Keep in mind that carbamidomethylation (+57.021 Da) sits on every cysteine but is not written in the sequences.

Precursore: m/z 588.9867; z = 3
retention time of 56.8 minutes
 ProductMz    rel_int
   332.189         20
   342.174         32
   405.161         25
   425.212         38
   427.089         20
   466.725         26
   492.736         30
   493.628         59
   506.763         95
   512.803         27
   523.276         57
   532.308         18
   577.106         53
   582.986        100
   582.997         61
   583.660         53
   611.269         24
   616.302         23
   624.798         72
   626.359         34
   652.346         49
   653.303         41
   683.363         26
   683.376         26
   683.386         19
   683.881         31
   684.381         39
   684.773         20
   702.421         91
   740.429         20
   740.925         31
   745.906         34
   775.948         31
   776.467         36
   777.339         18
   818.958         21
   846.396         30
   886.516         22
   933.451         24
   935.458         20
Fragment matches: y3 +GQK (332.189), y5 +SI (532.308), y7 +LG (702.421), y12 2+ (626.359), y13 2+ +N (683.376), y16 2+ +SAL (818.958), b15 2+ (745.906), b6-H2O (611.269), b9-NH3 (933.451), b9-H2O 2+ (466.725), b10-H2O 2+ (523.276), b13-NH3 2+ (652.346), precursor-H2O 3+ (582.986), y13 2+ isotope (683.881), y13 2+ 2nd isotope (684.381)
Proposed peptides:
#1 QSALNDIHALLGSIGQK (fairly confident)
Modifications: none
Formula: C76H129N23O25
Theoretical neutral mass: 1763.9530 Da
Mass error: -8.3 ppm
Explained intensity: 40%
Protein: Tetratricopeptide repeat protein (NEF87_004398, A0ABY6HX55)
Protein positions: 948-964
Neutral mass: 1763.938 Da
Residues the ladder does not order: S2-L4, D6-L10, L11-G12, S13-I14, Q16-K17

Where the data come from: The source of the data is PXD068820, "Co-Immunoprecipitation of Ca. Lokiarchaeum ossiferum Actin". The sample was taken from Candidatus Lokiarchaeum ossiferum. Recorded for this sample: material: formaldehyde-crosslinked cell lysate; treatment: anti-Lokiactin antibody pull-down; extract: immunoprecipitation, on-bead digest. Protein cleavage by trypsin. The spectra were recorded on timsTOF HT.